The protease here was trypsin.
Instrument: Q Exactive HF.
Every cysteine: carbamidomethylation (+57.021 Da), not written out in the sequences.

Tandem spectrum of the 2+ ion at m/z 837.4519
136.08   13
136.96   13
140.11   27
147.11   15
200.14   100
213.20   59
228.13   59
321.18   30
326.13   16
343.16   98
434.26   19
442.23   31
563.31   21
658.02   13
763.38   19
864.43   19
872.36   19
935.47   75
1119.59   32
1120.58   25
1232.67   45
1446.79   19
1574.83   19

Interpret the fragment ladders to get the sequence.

Precursor m/z = 837.4519, charge = 2+, neutral mass = 1672.889 Da.

The y series goes from the C-terminus, and its starting value is water plus a proton (19.018):
y1 147.11: +128.09 = K
y3 321.18: +174.07 = tentatively S + S
y4 434.26: +113.08 = L/I
y5 563.31: +129.05 = E
y7 763.38: +200.07 = a gap that could be A + E
y8 864.43: +101.05 = T
y9 935.47: +71.04 = A
y? 1119.59: +184.12 = a gap that could be A + L/I
y? 1232.67: +113.08 = L/I
How far from the last y ion to MH+? 441.23 = a gap (residues unknown)

Start at 1.007 (a proton) and follow the b series from the N-terminus:
b2 228.13: +227.12 = a gap that could be A + R, or L/I + N, or Q + V
b3 343.16: +115.03 = D
b4 442.23: +99.07 = V

Result: (227.12 Da)DVL(184.12 Da)AT(200.07 Da)EL(174.07 Da)K, incomplete where a mass is shown. Read L as L or I.

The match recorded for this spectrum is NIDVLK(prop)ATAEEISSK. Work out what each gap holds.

Gap 227.12 -> NI (227.127)
Gap 184.12 -> K(prop) (184.121)
Gap 200.07 -> AE (200.080)
Gap 174.07 -> SS (174.064)
Calculated mass 1672.888 Da; observed 1672.889 Da.

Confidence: 0.90
Fragment matches:
147.11 → y1
321.18 → y3
434.26 → y4
563.31 → y5
763.38 → y7
864.43 → y8
935.47 → y9
1119.59 → y10
1232.67 → y11
1446.79 → y13
228.13 → b2
343.16 → b3
442.23 → b4
326.13 → b3-NH3
200.14 → a2